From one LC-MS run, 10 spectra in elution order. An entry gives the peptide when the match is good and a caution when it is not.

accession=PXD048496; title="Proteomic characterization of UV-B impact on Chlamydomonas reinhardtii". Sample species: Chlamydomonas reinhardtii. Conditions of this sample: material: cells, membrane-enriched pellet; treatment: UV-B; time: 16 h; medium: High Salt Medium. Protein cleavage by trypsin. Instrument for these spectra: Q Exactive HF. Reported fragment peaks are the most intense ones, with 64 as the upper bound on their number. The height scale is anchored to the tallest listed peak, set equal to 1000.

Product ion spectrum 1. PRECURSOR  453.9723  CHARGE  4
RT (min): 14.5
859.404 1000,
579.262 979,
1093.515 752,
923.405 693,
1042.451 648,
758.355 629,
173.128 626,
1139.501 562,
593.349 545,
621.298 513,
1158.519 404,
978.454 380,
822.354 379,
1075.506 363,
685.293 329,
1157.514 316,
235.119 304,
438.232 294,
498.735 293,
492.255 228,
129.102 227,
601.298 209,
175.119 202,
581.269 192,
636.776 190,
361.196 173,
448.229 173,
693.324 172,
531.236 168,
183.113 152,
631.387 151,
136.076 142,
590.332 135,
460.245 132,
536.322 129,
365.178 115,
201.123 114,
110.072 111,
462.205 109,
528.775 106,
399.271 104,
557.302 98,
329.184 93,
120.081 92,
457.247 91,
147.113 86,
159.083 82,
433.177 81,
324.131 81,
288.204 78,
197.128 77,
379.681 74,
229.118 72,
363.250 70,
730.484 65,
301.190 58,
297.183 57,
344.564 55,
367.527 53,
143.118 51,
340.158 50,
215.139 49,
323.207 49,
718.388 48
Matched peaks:
y1 +R 175.119
y5 685.293
y6 +H 822.354
y7 +T 923.405
y7(2+) 462.205
y9 +PH 1157.514
y9(2+) 579.262
y10(2+) +D 636.776
y11(2+) +I 693.324
b2 +SL 201.123
b3 +Q 329.184
y4-CH4SO 492.255
y5-CH4SO 621.298
y6-CH4SO 758.355
y7-CH4SO 859.404
y8-H2O 1042.451
y9-CH4SO 1093.515
y9-H2O 1139.501
b2-H2O 183.113
a2 173.128
a3 301.190
immonium H 110.072
immonium Y 136.076
y9 M+1 1158.519
Leading candidate: SLQVIDPHTHEYM(ox)AR
Confidence: confident
Calculated mass: 1811.8625 Da
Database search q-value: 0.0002
Species: Chlamydomonas reinhardtii

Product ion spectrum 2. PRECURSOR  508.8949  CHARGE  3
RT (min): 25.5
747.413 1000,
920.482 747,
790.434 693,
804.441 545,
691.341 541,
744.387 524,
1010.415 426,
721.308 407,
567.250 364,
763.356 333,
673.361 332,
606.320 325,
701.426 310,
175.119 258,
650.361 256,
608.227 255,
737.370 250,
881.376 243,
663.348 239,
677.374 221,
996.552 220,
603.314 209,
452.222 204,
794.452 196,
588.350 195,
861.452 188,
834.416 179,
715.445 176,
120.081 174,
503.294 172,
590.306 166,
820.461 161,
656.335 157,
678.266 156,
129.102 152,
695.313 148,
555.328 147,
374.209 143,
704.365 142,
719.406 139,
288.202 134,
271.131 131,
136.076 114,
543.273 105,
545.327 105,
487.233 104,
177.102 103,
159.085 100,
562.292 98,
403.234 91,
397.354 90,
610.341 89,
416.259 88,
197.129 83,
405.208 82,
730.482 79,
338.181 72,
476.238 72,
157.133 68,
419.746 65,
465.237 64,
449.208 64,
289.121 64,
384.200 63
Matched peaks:
y1 +R 175.119
y2 +Y 338.181
y3 +N 452.222
y4 +D 567.250
y5 +Q 695.313
y7 +DA 881.376
y8 +E 1010.415
a2 177.102
immonium F 120.081
immonium Y 136.076
Leading candidate: GFNPVEDAQDNYR
Confidence: confident
Calculated mass: 1523.6641 Da
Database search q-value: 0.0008
Species: Chlamydomonas reinhardtii

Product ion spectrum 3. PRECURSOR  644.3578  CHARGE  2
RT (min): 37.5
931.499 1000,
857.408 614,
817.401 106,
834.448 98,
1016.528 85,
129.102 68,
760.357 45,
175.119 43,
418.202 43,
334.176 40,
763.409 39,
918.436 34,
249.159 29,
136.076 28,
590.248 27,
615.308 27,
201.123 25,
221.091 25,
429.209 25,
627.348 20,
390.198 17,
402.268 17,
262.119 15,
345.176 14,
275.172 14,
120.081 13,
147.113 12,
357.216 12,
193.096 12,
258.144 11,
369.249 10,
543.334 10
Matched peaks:
y1 +R 175.119
y6 763.409
y7 +A 834.448
y8 +P 931.499
b3 +DIK 357.216
a2 201.123
NF internal 262.119
immonium F 120.081
Leading candidate: DIKPANFLVDR
Confidence: probable
Calculated mass: 1286.6983 Da
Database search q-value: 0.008
Species: Chlamydomonas reinhardtii

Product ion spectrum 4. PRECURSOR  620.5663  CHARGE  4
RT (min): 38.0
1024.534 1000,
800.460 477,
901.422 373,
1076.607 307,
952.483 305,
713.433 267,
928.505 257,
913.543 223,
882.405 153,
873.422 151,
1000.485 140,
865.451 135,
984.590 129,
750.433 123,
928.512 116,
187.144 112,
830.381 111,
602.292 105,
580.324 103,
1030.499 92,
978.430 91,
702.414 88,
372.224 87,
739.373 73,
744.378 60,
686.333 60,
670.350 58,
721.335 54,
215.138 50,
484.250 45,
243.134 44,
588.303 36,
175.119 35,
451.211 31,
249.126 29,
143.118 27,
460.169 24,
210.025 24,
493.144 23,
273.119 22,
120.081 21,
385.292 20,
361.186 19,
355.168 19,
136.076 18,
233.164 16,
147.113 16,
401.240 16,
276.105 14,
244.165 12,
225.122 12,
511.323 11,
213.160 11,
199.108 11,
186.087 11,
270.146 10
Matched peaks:
y1 +R 175.119
y6 713.433
y7 +S 800.460
y8 +L 913.543
y9 +Y 1076.607
b4 484.250
b6 +VS 670.350
b7 +C(cam) 830.381
b8 +A 901.422
b8(2+) 451.211
b9 +V 1000.485
a8 873.422
SGQ internal 273.119
immonium Y 136.076
Leading candidate: RPTEVSC(cam)AVMSGQYLSPAELKR
Confidence: probable
Calculated mass: 2478.2359 Da
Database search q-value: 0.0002
Species: Chlamydomonas reinhardtii

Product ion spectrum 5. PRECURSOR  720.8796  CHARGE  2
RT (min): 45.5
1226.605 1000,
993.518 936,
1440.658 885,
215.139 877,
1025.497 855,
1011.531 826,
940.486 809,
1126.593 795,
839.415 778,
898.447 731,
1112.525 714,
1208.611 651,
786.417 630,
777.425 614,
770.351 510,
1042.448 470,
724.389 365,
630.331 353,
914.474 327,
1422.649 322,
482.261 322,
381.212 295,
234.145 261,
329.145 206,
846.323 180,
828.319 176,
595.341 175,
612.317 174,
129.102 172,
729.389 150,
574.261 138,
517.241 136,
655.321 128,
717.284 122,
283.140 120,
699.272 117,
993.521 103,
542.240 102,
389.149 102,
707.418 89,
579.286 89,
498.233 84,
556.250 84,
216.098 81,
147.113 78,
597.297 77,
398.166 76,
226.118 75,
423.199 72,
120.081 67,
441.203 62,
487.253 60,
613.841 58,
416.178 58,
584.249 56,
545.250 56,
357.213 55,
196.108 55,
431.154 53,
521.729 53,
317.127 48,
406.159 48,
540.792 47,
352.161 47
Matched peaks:
y2 +PV 215.139
b3 +AGS 216.098
b6 +PGA 441.203
b7 +G 498.233
b8 +V 597.297
b13 1226.605
b5-H2O 352.161
b6-H2O 423.199
b8-H2O 579.286
b13-H2O 1208.611
Leading candidate: AGSPGAGVC(cam)IDKLPV
Confidence: probable
Calculated mass: 1439.7443 Da
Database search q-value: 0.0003

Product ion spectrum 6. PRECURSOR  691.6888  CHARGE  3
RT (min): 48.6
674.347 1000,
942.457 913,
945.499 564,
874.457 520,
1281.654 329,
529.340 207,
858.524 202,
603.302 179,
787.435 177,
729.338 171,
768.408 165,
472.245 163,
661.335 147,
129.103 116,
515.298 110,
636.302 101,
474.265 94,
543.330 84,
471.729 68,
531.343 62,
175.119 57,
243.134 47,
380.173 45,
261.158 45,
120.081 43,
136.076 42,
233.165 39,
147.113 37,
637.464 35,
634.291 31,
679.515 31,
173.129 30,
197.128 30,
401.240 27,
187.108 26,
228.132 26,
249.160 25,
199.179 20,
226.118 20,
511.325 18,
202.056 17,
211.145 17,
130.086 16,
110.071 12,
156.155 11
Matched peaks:
y1 +R 175.119
y4 +LEG 474.265
y5 +E 603.302
y6 +A 674.347
y7 +I 787.435
y8 +S 874.457
y9 +A 945.499
b9 942.457
b9(2+) 471.729
b2-NH3 211.145
VS internal 187.108
EL internal 243.134
Leading candidate: KVAEENGVDVSASIAELEGR
Confidence: probable
Calculated mass: 2072.0386 Da
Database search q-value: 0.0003
Species: Chlamydomonas reinhardtii

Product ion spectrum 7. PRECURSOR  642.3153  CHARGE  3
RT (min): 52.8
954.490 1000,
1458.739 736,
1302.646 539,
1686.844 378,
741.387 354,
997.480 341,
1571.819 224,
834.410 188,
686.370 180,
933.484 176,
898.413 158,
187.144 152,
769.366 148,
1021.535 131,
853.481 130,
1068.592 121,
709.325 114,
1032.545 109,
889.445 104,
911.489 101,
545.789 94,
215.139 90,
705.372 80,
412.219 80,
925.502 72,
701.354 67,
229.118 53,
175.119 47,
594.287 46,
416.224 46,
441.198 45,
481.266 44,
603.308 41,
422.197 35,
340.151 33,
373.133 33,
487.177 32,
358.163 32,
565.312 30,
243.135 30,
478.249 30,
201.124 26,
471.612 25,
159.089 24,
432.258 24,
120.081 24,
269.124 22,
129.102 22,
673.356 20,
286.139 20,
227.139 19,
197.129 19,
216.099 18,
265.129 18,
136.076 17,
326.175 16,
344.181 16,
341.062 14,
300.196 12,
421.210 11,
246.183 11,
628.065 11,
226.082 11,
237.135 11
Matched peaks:
y1 +R 175.119
y4 +KFD 565.312
y6 +GM(ox) 769.366
y7 +E 898.413
y8 +V 997.480
b2 +TL 215.139
b3 +E 344.181
y6-CH4SO 705.372
y7-CH4SO 834.410
y8-CH4SO 933.484
y9-CH4SO 1032.545
b2-H2O 197.129
b3-H2O 326.175
b4-NH3 441.198
a2 187.144
immonium F 120.081
Leading candidate: TLENELEVVEGM(ox)KFDR
Confidence: probable
Calculated mass: 1923.9248 Da
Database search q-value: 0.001
Species: Chlamydomonas reinhardtii

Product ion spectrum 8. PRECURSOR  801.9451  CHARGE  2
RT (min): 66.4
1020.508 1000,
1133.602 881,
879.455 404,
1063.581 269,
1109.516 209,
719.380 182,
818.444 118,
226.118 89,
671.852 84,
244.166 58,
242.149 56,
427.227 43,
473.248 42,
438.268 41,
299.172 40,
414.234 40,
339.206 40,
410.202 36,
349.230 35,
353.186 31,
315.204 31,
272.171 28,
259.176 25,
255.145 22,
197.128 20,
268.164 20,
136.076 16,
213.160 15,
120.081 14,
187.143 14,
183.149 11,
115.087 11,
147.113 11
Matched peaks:
y1 +K 147.113
y2 +P 244.166
y3 +A 315.204
y9 879.455
y11 +AL 1063.581
b3 +AGL 242.149
b5 +QG 427.227
b4-NH3 353.186
b5-NH3 410.202
GLQ internal 299.172
immonium Y 136.076
Leading candidate: AGLQGLALSAAATYAPK
Confidence: probable
Calculated mass: 1601.8777 Da
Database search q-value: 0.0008
Species: Chlamydomonas reinhardtii

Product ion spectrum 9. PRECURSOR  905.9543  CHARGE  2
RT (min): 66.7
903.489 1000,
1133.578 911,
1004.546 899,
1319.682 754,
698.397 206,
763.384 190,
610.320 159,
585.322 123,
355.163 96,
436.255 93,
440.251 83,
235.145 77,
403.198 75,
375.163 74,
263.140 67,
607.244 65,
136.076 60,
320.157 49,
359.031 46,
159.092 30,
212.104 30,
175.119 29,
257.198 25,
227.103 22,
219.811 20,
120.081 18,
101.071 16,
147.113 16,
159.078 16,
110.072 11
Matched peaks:
y1 +K 147.113
y4 +AAF 436.255
y8 903.489
y9 +T 1004.546
y10 +E 1133.578
y11 +W 1319.682
b2 +VY 263.140
b3 +G 320.157
b4-H2O 403.198
a2 235.145
GT internal 159.078
PE internal 227.103
PEQ internal 355.163
PEQLAA internal 610.320
immonium Q 101.071
immonium F 120.081
immonium Y 136.076
immonium W 159.092
Leading candidate: VYGTAWETPEQLAAFK
Confidence: confident
Calculated mass: 1809.8938 Da
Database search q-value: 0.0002
Species: Chlamydomonas reinhardtii

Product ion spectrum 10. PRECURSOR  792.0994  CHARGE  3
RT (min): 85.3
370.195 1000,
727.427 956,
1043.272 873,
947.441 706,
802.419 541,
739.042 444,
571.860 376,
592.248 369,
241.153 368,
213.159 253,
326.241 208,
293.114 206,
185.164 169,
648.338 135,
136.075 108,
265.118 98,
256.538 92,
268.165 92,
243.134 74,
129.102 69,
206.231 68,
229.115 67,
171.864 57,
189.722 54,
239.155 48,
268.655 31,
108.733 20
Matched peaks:
y7 727.427
b2 +VI 213.159
b3 +I 326.241
y1-H2O 129.102
a2 185.164
PVA internal 268.165
immonium Y 136.075
Leading candidate: VIIVPGYGMAVANAQYPVAELAK
Confidence: possible